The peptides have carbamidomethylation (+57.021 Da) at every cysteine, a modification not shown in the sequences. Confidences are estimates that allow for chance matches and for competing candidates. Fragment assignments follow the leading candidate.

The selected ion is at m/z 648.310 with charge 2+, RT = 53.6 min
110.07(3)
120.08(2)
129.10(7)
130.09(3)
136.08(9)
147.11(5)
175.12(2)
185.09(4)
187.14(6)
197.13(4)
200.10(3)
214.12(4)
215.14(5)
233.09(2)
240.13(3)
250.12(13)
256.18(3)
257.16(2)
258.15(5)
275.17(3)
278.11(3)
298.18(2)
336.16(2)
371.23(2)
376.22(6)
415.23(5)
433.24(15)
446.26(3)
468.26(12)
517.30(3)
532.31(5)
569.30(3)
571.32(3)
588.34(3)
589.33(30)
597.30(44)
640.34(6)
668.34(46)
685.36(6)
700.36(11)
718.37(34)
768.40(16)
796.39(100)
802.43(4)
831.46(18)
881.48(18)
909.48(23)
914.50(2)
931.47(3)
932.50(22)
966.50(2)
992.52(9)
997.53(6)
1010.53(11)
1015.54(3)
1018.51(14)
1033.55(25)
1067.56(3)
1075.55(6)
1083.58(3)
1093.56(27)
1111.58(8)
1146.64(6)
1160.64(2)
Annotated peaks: 147.11 [y1 +K]; 446.26 [y4 +AID]; 517.30 [y5 +A]; 588.34 [y6 +A]; 802.43 [y8 +DV]; 931.47 [y9 +E]; 1018.51 [y10 +S]; 278.11 [b2 +NY]; 129.10 [y1-H2O]; 130.09 [y1-NH3]; 250.12 [a2]; 136.08 [immonium Y]
Interpretation: NYSEDVAAAIDK - 90%
Modifications: none; Calculated mass: 1294.6041 Da; Intensity explained: 11%; Bond coverage: 7 of 11; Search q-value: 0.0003
Likely also present: RVPDEAQITTIEGVGTQK/3 at m/z 648.01, with 256.18 [b2]; 275.17 [y2]; 376.22 [y3]; 433.24 [y4]; 468.26 [b4]; 532.31 [y5]; 589.33 [y6]; 597.30 [b5]; 668.34 [b6]; 718.37 [y7]; 796.39 [b7]; 831.46 [y8]; 909.48 [b8]; 932.50 [y9]; 1010.53 [b9]; 1033.55 [y10]; 1111.58 [b10]; 1146.64 [y11]

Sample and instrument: Digestion of the proteins employed trypsin. Analysis was carried out on Orbitrap Exploris 480.